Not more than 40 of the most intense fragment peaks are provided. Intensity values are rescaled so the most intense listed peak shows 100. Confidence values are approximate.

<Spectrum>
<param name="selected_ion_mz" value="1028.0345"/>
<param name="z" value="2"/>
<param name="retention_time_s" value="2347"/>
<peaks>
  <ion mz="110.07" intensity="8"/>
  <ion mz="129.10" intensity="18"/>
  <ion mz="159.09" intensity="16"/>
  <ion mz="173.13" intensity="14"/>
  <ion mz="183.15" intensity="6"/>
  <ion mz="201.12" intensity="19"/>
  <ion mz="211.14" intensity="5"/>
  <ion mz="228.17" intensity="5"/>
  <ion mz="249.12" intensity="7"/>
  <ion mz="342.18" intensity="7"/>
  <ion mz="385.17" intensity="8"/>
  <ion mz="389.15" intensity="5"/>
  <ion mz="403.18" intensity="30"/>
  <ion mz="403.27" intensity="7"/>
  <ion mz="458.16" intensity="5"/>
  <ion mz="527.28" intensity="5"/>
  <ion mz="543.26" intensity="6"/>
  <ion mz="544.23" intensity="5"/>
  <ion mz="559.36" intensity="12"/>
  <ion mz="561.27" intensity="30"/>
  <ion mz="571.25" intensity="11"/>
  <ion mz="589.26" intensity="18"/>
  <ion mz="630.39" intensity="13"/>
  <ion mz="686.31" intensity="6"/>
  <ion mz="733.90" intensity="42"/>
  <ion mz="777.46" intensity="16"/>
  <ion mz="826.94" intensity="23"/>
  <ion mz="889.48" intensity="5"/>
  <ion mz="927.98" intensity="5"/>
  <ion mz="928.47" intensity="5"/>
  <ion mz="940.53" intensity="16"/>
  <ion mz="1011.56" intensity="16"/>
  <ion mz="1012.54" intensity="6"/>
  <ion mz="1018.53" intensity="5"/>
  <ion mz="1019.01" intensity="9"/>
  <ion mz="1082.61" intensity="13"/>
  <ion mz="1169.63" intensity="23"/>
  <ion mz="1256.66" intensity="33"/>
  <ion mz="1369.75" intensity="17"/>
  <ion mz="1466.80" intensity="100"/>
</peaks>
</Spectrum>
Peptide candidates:
* SLSDWPLSSAAYFAGVQKK [99%]
PTMs: none | Monoisotopic mass: 2054.0473 Da | Error: +3.5 ppm | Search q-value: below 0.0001 | From protein: Nickel-dependent hydrogenase large subunit (Amuc_2129, B2UPR0) | Observed mass: 2054.054 Da
Marked peaks:
ion	m/z
y1-H2O	129.10
imm. W	159.09
a2	173.13
PL-CO internal	183.15
b2	201.12
PL internal	211.14
b4-H2O	385.17
SDW internal	389.15
b4	403.18
y3	403.27
PLSSAA internal	527.28
y5	559.36
a5	561.27
b5-H2O	571.25
b5	589.26
y6	630.39
b6	686.31
y14^2+	733.90
y7	777.46
y15^2+	826.94
y17^2+	927.98
y8	940.53
y9	1011.56
parent-H2O^2+	1019.01
y10	1082.61
y11	1169.63
y12	1256.66
y13	1369.75
y14	1466.80

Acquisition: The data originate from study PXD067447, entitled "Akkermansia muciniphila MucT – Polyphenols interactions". The biological material was derived from Akkermansia muciniphila ATCC BAA-835. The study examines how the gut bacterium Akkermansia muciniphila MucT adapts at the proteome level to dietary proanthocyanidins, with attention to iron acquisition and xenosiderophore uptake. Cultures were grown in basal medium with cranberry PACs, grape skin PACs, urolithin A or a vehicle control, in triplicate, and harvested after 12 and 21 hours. The sample: strain: MucT (ATCC BAA-835); material: cells; medium: basal medium; treatment: vehicle control; time: 21 h. Protease: trypsin. The fragmentation method was HCD, and the measurements were made on Orbitrap Exploris 480.